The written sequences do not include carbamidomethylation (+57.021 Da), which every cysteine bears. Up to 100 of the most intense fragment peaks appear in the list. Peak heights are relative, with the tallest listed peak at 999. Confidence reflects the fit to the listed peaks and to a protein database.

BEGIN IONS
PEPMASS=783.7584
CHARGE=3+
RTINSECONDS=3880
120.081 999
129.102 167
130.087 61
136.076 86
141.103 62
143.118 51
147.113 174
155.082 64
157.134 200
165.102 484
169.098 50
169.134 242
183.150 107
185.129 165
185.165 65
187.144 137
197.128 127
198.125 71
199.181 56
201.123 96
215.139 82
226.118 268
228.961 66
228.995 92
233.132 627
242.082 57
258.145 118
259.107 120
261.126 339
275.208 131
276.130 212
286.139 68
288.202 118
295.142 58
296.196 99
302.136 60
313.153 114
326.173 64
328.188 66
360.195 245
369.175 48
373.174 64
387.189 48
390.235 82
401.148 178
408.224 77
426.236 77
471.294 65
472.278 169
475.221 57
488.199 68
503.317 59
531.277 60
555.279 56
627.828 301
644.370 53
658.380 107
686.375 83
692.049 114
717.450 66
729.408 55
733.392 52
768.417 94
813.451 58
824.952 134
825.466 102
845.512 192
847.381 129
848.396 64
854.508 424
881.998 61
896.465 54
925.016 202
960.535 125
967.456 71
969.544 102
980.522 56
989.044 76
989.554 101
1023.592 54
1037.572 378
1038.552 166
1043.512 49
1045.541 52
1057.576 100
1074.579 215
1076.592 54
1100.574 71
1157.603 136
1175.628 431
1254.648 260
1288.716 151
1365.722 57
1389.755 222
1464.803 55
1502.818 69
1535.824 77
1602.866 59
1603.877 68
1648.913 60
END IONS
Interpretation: FQPQSILAVASRPYAFTPVQ(deam)K
Estimated confidence: 95%
Mass error: +0.2 ppm
Bonds covered: 10 of 20
Order not shown by the fragments: F1-Q2, S5-I6, A10-T17, P18-V19
Peak assignments: 147.113 y1; 472.278 y4; 1365.722 y12; 1464.803 y13; 1535.824 y14; 768.417 y14^2; 1648.913 y15; 824.952 y15^2; 925.016 y17^2; 989.044 y18^2; 692.049 y19^3; 276.130 b2; 1037.572 b19^2; 129.102 y1-H2O; 130.087 y1-NH3; 258.145 y2-H2O; 980.522 y18-NH3^2; 259.107 b2-NH3; 1038.552 b10-NH3; 295.142 int(PQS-H2O); 313.153 int(PQS); 326.173 int(PVQ(deam)); 426.236 int(PQSI); 120.081 F immonium; 136.076 Y immonium; 989.554 y18^2 M+1

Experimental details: Conditions of this sample: organism: Metallosphaera javensis; material: whole cells; treatment: none (host monoculture). Protease: trypsin. Spectra were recorded on Orbitrap Exploris 480 using HCD fragmentation.